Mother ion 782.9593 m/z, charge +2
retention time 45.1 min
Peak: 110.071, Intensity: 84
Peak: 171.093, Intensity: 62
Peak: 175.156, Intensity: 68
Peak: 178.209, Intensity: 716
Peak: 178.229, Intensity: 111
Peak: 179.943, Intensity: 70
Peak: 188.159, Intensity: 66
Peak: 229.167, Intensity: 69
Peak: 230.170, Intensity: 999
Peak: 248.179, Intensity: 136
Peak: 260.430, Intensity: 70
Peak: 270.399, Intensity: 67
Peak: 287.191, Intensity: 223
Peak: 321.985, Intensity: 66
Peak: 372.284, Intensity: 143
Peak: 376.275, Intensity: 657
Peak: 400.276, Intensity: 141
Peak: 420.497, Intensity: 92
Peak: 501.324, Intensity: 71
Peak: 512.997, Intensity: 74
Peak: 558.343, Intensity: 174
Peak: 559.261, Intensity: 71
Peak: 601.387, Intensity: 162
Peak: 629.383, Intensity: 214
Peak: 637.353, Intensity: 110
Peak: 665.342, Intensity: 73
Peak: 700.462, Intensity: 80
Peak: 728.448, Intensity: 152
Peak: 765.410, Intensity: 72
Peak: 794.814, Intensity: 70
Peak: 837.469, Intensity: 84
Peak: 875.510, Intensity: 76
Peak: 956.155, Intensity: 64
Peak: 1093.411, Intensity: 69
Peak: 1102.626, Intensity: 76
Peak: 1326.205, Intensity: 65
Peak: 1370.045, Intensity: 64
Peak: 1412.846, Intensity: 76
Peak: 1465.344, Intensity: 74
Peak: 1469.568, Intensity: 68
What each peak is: 376.275 is y1 +K[TMT6plex], 837.469 is y5, 287.191 is b1 +[TMT6plex]-G, 400.276 is b2 +L, 501.324 is b3 +T, 558.343 is b4 +G, 629.383 is b5 +A, 728.448 is b6 +V, 875.510 is b7 +F, 372.284 is a2, 601.387 is a5, 230.170 is tag ion
Peptide: [TMT6plex]-GLTGAVFAQDK[TMT6plex]
Match probability: 0.99
Close rivals: n/a
Monoisotopic mass: 1563.9026 Da
Precursor mass error: +0.9 ppm
Share of listed intensity explained: 53%
Bonds covered: 8 of 10
Source protein: Delta-1-pyrroline-5-carboxylate dehydrogenase, mitochondrial (Aldh4a1, Q8CHT0)
Location: 476-486
Residues whose order the peaks leave open: A8-D10

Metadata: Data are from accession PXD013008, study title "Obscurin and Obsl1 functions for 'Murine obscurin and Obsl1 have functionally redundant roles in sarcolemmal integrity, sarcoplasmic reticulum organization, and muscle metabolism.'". Sample source (organism): Mus musculus. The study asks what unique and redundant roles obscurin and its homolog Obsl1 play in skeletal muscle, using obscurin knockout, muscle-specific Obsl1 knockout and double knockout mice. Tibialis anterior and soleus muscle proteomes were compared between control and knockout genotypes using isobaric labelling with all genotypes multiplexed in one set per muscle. Conditions of this sample: run type: fraction series; material: soleus muscle. Proteins were digested with trypsin. How were the spectra acquired? On LTQ Orbitrap Elite, using HCD.